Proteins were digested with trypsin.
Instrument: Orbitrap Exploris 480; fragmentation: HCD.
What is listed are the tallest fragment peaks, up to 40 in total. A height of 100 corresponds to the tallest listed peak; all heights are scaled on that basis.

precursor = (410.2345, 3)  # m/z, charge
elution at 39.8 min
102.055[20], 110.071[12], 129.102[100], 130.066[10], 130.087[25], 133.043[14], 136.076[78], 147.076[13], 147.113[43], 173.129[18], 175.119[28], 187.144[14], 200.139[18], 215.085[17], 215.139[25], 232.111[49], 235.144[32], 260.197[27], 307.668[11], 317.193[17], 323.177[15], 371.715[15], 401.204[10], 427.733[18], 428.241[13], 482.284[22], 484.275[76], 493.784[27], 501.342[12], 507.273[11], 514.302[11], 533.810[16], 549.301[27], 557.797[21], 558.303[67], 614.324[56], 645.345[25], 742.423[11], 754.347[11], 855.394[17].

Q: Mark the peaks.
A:
102.06 → E immonium
129.10 → y1-18
130.09 → y1-17
147.11 → y1
215.14 → a2
260.20 → y2
493.78 → y8^2
501.34 → y4
549.30 → y9-18^2
558.30 → y9^2

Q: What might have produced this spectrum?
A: LENNEKLQIK (prob. 99%)

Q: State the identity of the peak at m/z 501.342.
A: The annotation at m/z 501.342 is y4, which stands for the last 4 residues (LQIK), charge 1+.

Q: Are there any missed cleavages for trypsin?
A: It contains 1, located after K6.

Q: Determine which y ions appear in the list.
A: y1, y2, y4, y8 and y9.